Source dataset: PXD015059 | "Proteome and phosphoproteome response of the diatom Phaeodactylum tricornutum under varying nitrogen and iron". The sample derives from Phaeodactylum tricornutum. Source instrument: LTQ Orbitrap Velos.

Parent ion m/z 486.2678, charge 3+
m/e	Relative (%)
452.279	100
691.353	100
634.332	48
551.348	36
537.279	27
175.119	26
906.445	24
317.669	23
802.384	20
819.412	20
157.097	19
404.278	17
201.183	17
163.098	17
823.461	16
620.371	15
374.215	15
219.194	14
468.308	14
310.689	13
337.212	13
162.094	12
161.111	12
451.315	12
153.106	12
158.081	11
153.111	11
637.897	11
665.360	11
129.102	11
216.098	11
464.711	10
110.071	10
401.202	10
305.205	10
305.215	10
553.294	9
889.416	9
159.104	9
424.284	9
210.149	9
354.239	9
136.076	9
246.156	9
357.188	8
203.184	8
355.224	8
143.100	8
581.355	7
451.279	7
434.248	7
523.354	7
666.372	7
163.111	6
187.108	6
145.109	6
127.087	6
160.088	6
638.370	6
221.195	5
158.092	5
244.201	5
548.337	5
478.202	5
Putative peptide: (+304.21)-FVSQGPYQAR
Probability correct: 99%
Lower-ranked matches: none found
Bond coverage: 9 of 9
Marked peaks:
175.12: y1
246.16: y2
374.22: y3
537.28: y4
634.33: y5
317.67: y5++
691.35: y6
819.41: y7
906.45: y8
452.28: b1
551.35: b2
823.46: b5
158.09: y1-NH3
357.19: y3-NH3
802.38: y7-NH3
889.42: y8-NH3
620.37: b3-H2O
424.28: a1
523.35: a2
187.11: internal VS
216.10: internal SQ
136.08: imm(Y)
305.22: intact tag